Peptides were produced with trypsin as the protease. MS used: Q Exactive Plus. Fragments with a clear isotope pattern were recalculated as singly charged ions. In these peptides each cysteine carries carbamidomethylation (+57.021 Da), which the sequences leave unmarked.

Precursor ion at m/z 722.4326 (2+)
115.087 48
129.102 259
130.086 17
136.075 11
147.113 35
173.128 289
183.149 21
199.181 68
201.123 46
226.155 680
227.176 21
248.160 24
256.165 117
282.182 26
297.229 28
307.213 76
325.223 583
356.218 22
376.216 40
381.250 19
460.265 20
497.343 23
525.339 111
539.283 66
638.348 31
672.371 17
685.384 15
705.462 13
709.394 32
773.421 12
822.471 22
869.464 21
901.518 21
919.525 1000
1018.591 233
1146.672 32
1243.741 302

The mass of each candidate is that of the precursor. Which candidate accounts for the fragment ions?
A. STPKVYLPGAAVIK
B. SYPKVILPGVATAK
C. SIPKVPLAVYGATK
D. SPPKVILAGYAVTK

Answer: C

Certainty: 0.99
Labelled peaks: y1-H2O at 129.10; y1-NH3 at 130.09; imm. Y at 136.08; y1 at 147.11; a2 at 173.13; b2 at 201.12; int(PK) at 226.16; y2 at 248.16; int(PLA) at 282.18; int(PKV) at 325.22; y4 at 376.22; int(VPLA) at 381.25; y9++ at 460.27; a5 at 497.34; b5 at 525.34; y5 at 539.28; y6 at 638.35; y7 at 709.39; y8 at 822.47; y9-H2O at 901.52; y9 at 919.53; y10 at 1018.59; y12 at 1243.74